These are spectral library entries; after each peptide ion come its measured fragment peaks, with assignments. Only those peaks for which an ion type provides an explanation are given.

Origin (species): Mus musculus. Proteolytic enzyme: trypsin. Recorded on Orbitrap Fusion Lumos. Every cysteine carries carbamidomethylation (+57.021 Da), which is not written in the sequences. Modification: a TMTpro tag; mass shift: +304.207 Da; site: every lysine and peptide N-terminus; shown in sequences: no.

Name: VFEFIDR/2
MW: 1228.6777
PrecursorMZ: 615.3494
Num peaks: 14
112.087 7 Imm-R-NH3
120.081 80 Imm-F
158.093 13 y1-NH3
175.120 100 y1
273.119 8 y2-NH3
305.215 13 whole tag
404.284 12 b1
424.187 8 FEF internal
533.339 6 b2-H2O
550.301 17 y4
551.352 5 b2
680.397 20 b3
826.419 9 y6
827.463 10 b4
Confidence: very likely

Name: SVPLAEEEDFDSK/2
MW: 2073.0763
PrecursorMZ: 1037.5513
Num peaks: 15
305.216 33 whole tag
364.251 12 a1
392.249 100 b1
451.325 22 y1
463.322 33 a2
473.309 14 b2-H2O
491.317 99 b2
538.358 49 y2
653.382 20 y3
701.461 25 b4
772.498 20 b5
800.447 23 y4
901.537 12 b6
915.483 13 y5
1044.530 17 y6
Confidence: near certain

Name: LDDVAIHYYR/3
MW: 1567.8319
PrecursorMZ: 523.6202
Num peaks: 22
110.072 85 Imm-H
136.076 42 Imm-Y
158.094 7 y1-NH3
175.120 44 y1
251.152 12 IH internal
273.135 17 HY-CO internal
301.130 21 HY internal
305.215 16 whole tag
319.658 27 y4++
338.184 10 y2
414.216 8 IHY internal
418.301 14 b1
484.222 7 y3-NH3
501.249 41 y3
533.328 17 b2
621.288 15 y4-NH3
638.308 47 y4
648.354 100 b3
747.417 28 b4
751.397 17 y5
818.459 19 b5
822.433 16 y6
Confidence: near certain

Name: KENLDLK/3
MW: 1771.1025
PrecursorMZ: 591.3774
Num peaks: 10
305.216 76 whole tag
451.322 100 y1
490.805 27 b3++
564.407 99 y2
604.862 95 b5++
679.435 53 y3
792.515 22 y4
906.557 21 y5
1035.599 30 y6
1208.725 35 b5
Confidence: near certain